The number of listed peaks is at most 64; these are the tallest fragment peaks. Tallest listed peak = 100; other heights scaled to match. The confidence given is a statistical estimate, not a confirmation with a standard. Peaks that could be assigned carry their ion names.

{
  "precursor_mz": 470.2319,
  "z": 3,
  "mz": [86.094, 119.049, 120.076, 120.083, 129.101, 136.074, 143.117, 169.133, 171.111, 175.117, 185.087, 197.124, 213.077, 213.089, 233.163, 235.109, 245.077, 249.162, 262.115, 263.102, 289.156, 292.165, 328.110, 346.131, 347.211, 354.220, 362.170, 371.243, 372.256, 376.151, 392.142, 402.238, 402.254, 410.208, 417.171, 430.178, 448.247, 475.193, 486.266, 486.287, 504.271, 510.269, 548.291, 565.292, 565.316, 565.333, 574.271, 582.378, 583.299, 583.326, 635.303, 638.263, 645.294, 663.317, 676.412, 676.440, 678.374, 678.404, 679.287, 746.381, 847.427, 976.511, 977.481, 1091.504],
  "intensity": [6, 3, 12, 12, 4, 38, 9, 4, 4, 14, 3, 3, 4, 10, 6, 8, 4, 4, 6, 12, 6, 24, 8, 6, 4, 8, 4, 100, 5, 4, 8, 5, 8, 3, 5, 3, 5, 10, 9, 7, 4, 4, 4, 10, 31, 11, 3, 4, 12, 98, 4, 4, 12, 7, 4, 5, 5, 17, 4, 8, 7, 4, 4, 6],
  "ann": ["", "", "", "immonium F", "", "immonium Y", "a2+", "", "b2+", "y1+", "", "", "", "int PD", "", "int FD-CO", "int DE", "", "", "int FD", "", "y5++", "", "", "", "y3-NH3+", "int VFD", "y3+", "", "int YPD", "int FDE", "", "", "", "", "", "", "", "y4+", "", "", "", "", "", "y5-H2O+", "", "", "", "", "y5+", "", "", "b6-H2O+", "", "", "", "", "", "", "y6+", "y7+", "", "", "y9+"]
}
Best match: AVFDETYPDPVR, high
Formula: C64H93N15O21; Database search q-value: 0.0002

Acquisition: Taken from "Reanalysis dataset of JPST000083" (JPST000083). Sample organism: Homo sapiens. Sample details: strain: 414C2 induced pluripotent stem cell line; material: cells. The proteins had been digested by trypsin. Mass spectrometer used: TripleTOF 5600.